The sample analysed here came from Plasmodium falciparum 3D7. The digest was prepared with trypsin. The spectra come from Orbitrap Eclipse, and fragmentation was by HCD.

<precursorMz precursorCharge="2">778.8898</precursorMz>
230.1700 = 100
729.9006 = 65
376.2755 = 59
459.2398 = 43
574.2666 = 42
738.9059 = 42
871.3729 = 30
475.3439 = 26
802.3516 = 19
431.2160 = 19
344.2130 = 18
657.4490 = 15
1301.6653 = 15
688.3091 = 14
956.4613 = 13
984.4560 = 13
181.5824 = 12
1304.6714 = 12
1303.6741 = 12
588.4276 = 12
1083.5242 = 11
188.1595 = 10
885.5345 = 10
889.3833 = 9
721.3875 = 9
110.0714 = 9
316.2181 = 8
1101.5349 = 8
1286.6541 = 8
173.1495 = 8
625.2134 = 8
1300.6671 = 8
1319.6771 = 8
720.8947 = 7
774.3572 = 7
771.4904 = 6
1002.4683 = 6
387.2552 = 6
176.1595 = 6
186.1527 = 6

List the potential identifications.
(+229.16)-NDDNNS(+79.97)IVK(+229.16)
ID confidence: confident

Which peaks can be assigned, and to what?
{"cleaved tag": 230.1700, "a1": 316.2181, "b1": 344.2130, "y1": 376.2755, "b2": 459.2398, "y2": 475.3439, "b3": 574.2666, "y3": 588.4276, "y4-H3PO4": 657.4490, "b4": 688.3091, "parent-H3PO4^2": 729.9006, "y5-H3PO4": 771.4904, "a5": 774.3572, "b5": 802.3516, "b6-H3PO4": 871.3729, "y6-H3PO4": 885.5345, "b7-H3PO4": 984.4560, "b8-H3PO4": 1083.5242}

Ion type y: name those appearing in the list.
y1, y2 and y3.

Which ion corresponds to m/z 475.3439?
Ion y2 is the peak at m/z 475.3439: the last 2 residues (VK), charge 1+.

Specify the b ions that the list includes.
b1, b2, b3, b4 and b5.

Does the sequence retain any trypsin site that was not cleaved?
There are none.